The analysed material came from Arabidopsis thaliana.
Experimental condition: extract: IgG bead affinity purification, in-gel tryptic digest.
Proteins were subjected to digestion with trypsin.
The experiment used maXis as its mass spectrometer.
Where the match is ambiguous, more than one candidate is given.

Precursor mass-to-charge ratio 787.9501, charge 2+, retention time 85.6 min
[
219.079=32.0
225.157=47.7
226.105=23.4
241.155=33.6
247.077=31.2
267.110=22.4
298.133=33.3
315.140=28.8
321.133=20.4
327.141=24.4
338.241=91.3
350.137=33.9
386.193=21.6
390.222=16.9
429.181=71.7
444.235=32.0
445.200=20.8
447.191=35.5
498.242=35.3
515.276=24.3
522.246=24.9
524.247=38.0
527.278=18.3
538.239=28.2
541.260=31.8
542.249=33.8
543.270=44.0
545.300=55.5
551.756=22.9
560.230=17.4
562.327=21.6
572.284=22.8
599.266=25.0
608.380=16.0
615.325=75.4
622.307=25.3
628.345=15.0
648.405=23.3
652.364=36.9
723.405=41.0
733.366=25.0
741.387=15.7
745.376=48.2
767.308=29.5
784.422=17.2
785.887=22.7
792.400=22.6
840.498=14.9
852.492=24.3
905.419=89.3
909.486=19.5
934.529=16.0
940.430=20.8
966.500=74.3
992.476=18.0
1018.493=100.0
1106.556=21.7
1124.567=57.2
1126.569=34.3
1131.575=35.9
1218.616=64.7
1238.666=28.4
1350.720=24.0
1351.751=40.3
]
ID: (+26)-VVLLGTGWAGTSFLK
Assignment confidence: leaning, 80%
Precursor neutral mass: 1573.886 Da
Fragment assignments:
  338.241 b3
  966.500 y9
  1124.567 y11
  225.157 b2
  723.405 y7
  652.364 y6
  852.492 b8
  1350.720 y13
  648.405 b7-H2O
  1106.556 y11-H2O
  909.486 y8